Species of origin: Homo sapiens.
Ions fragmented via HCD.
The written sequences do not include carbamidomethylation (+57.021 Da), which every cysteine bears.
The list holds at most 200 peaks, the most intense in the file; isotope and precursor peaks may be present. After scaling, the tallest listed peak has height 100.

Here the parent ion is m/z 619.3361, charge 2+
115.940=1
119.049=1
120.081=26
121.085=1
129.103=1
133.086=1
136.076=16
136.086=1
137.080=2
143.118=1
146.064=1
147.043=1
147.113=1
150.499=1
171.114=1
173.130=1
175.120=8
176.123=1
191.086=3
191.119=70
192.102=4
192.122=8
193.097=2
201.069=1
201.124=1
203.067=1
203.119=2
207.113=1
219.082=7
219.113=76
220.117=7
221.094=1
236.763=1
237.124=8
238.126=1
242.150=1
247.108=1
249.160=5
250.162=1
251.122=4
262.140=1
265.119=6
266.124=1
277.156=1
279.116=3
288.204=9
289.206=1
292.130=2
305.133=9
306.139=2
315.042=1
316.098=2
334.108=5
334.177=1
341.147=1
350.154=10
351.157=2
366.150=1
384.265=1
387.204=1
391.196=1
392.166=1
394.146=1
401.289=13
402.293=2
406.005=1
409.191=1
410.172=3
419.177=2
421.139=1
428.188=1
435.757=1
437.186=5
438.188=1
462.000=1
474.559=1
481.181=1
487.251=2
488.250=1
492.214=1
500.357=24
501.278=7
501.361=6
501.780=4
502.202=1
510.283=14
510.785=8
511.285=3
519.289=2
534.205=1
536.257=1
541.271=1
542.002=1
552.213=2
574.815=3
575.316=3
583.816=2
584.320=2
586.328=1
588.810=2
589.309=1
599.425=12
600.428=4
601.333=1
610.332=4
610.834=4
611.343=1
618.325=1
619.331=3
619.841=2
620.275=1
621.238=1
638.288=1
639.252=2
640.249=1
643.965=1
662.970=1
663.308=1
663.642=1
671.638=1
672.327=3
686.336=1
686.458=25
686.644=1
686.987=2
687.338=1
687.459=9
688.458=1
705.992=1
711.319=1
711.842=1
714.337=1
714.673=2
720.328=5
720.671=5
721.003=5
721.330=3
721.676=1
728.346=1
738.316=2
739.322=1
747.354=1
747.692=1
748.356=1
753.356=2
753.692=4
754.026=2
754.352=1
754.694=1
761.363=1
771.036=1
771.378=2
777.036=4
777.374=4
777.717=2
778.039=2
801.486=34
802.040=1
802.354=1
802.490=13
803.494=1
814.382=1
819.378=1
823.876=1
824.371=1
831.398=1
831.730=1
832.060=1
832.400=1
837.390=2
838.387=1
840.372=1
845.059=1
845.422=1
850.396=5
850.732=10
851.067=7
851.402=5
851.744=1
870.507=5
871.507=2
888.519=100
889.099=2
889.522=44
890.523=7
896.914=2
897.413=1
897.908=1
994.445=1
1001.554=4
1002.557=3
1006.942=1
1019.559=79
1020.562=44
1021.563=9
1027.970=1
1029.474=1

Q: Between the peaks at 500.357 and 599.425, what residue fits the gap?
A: The interval measures 99.068 and matches valine (V), residue mass 99.068.

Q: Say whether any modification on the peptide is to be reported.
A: Negative.

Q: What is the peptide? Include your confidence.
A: AFMSDSVVLLR (99%)

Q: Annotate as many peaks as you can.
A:
175.12  y1 +R
288.20  y2 +L
401.29  y3 +L
500.36  y4 +V
599.43  y5 +V
686.46  y6 +S
801.49  y7 +D
888.52  y8 +S
1019.56  y9 +M
510.28  y9++
583.82  y10++ +F
219.11  b2 +AF
350.15  b3 +M
437.19  b4 +S
552.21  b5 +D
639.25  b6 +S
738.32  b7 +V
837.39  b8 +V
384.27  y3-NH3
870.51  y8-H2O
435.76  y8-H2O++
1001.55  y9-H2O
501.28  y9-H2O++
574.82  y10-H2O++
419.18  b4-H2O
534.21  b5-H2O
621.24  b6-H2O
819.38  b8-H2O
191.12  a2
409.19  a4
610.33  p-H2O++
191.09  internal MS-CO
201.07  internal MS-H2O
203.07  internal SD
219.08  internal MS
251.12  internal FM-CO
279.12  internal FM
316.10  internal MSD-H2O
334.11  internal MSD
366.15  internal FMS
421.14  internal MSDS
120.08  immonium F
121.09  immonium F isotope
176.12  y1 isotope
192.12  a2 isotope
220.12  b2 isotope
289.21  y2 isotope
351.16  b3 isotope
402.29  y3 isotope
438.19  b4 isotope
501.36  y4 isotope
501.78  y9-H2O++ isotope
510.79  y9++ isotope
511.29  y9++ 2nd isotope
575.32  y10-H2O++ isotope
584.32  y10++ isotope
600.43  y5 isotope
610.83  p-H2O++ isotope
739.32  b7 isotope
802.49  y7 isotope
803.49  y7 2nd isotope
838.39  b8 isotope
871.51  y8-H2O isotope
889.52  y8 isotope
890.52  y8 2nd isotope
1002.56  y9-H2O isotope
1020.56  y9 isotope
1021.56  y9 2nd isotope

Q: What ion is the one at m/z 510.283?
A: m/z 510.283 corresponds to y9++, i.e. the last 9 residues (MSDSVVLLR), charge 2+.

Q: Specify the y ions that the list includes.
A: y1, y2, y3, y4, y5, y6, y7, y8, y9 and y10.